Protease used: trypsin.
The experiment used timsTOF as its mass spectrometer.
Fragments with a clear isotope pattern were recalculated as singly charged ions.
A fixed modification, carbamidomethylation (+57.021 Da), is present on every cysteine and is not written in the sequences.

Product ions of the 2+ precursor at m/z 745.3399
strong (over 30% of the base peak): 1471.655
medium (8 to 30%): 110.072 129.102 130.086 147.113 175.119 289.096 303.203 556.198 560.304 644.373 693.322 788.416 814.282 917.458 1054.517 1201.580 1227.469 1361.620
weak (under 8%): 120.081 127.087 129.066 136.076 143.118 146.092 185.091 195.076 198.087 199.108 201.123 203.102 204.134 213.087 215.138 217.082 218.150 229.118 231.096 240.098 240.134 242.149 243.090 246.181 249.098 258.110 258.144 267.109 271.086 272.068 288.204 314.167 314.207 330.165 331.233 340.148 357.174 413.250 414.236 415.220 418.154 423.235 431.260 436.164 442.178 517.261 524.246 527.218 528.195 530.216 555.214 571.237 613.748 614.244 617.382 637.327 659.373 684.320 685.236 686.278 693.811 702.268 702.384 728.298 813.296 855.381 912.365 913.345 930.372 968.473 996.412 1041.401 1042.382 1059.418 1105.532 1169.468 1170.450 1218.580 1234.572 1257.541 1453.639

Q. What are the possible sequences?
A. QCFHEEVEQGVK, probability 99%

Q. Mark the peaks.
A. y1 = 147.113; y9 = 1054.517; y1-H2O = 129.102; y8 = 917.458; imm(H) = 110.072; y10 = 1201.580; y1-NH3 = 130.086; y7 = 788.416; y3 = 303.203; b10-NH3 = 1227.469; b2 = 289.096; b6-NH3 = 814.282; y11 = 1361.620; y5 = 560.304; b4-NH3 = 556.198; b7-NH3 = 913.345; imm(F) = 120.081; y4 = 431.260; b2-H2O = 271.086; b10-NH3(2+) = 614.244; b10-H2O(2+) = 613.748; y2 = 246.181; y6 = 659.373; y4-NH3 = 414.236; b9-H2O = 1169.468; b8-NH3 = 1042.382; b2-NH3 = 272.068; b8-H2O = 1041.401; int VEQ = 357.174; int EQ = 258.110; b5-NH3 = 685.236; int EV-CO = 201.123; b3 = 436.164; y4-H2O = 413.250; int HE = 267.109; b3-H2O = 418.154; b6-H2O = 813.296; b7-H2O = 912.365; b8 = 1059.418; b9-NH3 = 1170.450; int EQ-H2O = 240.098; b8(2+) = 530.216; int EV = 229.118; int HE-H2O = 249.098; b4-H2O = 555.214; b5 = 702.268; b7 = 930.372

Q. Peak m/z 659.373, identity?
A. The identity of the m/z 659.373 peak is y6: the last 6 residues (VEQGVK), charge 1+.